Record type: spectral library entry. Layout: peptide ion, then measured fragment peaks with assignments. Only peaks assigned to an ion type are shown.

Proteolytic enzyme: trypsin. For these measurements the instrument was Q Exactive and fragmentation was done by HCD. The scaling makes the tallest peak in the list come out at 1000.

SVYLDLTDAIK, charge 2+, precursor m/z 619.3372
m/z:86.097 | int:912 | label:imm(L/I)
m/z:129.102 | int:215 | label:y1-H2O+
m/z:130.086 | int:55 | label:y1-NH3+
m/z:136.076 | int:983 | label:imm(Y)
m/z:147.113 | int:118 | label:y1+
m/z:157.134 | int:71 | label:int. AI-CO
m/z:159.113 | int:1000 | label:a2+
m/z:185.129 | int:55 | label:int. AI
m/z:187.108 | int:381 | label:b2+
m/z:187.144 | int:42 | label:int. LT-CO
m/z:197.128 | int:172 | label:int. LT-H2O
m/z:201.123 | int:73 | label:int. LD-CO
m/z:215.139 | int:51 | label:int. LT
m/z:229.118 | int:63 | label:int. LD
m/z:249.160 | int:310 | label:int. YL-CO
m/z:260.196 | int:50 | label:y2+
m/z:277.154 | int:114 | label:int. YL
m/z:331.232 | int:73 | label:y3+
m/z:350.170 | int:207 | label:b3+
m/z:392.180 | int:109 | label:int. YLD
m/z:446.261 | int:49 | label:y4+
m/z:526.286 | int:36 | label:y9++
m/z:547.310 | int:102 | label:y5+
m/z:660.393 | int:147 | label:y6+
m/z:775.418 | int:558 | label:y7+
m/z:888.503 | int:356 | label:y8+
m/z:1051.567 | int:434 | label:y9+
ID confidence: secure, 99%

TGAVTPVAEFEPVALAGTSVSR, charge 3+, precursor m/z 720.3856
m/z:157.133 | int:173 | label:int. AL-CO
m/z:159.077 | int:94 | label:b2+
m/z:169.133 | int:211 | label:int. PV-CO
m/z:175.119 | int:181 | label:y1+
m/z:185.128 | int:162 | label:int. AL
m/z:197.128 | int:169 | label:int. PV
m/z:201.123 | int:160 | label:int. VT
m/z:230.113 | int:209 | label:b3+
m/z:268.165 | int:228 | label:int. PVA
m/z:277.116 | int:61 | label:int. EF
m/z:301.186 | int:77 | label:a4+
m/z:329.182 | int:146 | label:b4+
m/z:361.221 | int:54 | label:y3+
m/z:369.215 | int:52 | label:int. AVTP
m/z:397.207 | int:88 | label:int. PVAE
m/z:412.222 | int:115 | label:b5-H2O+
m/z:430.229 | int:188 | label:b5+
m/z:448.252 | int:109 | label:y4+
m/z:529.306 | int:124 | label:y11++
m/z:544.279 | int:72 | label:int. PVAEF
m/z:549.301 | int:138 | label:y5+
m/z:588.313 | int:63 | label:y6-H2O+
m/z:606.320 | int:1000 | label:y6+
m/z:659.347 | int:82 | label:y7-H2O+
m/z:673.317 | int:184 | label:int. PVAEFE
m/z:677.357 | int:733 | label:y7+
m/z:697.395 | int:87 | label:b8+
m/z:790.442 | int:324 | label:y8+
m/z:808.417 | int:55 | label:b9-H2O+
m/z:826.430 | int:151 | label:b9+
m/z:856.453 | int:175 | label:y17-H2O++
m/z:861.479 | int:383 | label:y9+
m/z:973.498 | int:105 | label:b10+
m/z:1057.600 | int:380 | label:y11+
m/z:1084.529 | int:67 | label:b11-H2O+
m/z:1102.541 | int:329 | label:b11+
m/z:1186.636 | int:53 | label:y12+
m/z:1369.701 | int:93 | label:b14+
ID confidence: secure, 99%

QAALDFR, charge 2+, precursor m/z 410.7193
m/z:84.045 | int:91 | label:imm(Q-NH3)
m/z:86.097 | int:638 | label:imm(L/I)
m/z:101.071 | int:65 | label:a1+
m/z:120.081 | int:39 | label:imm(F)
m/z:157.134 | int:127 | label:int. AL-CO
m/z:158.092 | int:23 | label:y1-NH3+
m/z:172.108 | int:104 | label:a2+
m/z:175.119 | int:146 | label:y1+
m/z:182.092 | int:142 | label:b2-H2O+
m/z:183.076 | int:55 | label:b2-NH3+
m/z:185.128 | int:43 | label:int. AL
m/z:200.103 | int:56 | label:b2+
m/z:229.119 | int:16 | label:int. LD
m/z:253.129 | int:80 | label:b3-H2O+
m/z:254.114 | int:21 | label:b3-NH3+
m/z:271.139 | int:18 | label:b3+
m/z:275.652 | int:59 | label:y4++
m/z:300.157 | int:33 | label:int. ALD
m/z:305.160 | int:16 | label:y2-NH3+
m/z:322.187 | int:1000 | label:y2+
m/z:366.214 | int:52 | label:b4-H2O+
m/z:401.714 | int:392 | label:parent-H2O++
m/z:437.214 | int:358 | label:y3+
m/z:481.241 | int:254 | label:b5-H2O+
m/z:550.297 | int:141 | label:y4+
m/z:621.335 | int:180 | label:y5+
m/z:692.368 | int:20 | label:y6+
ID confidence: secure, 99%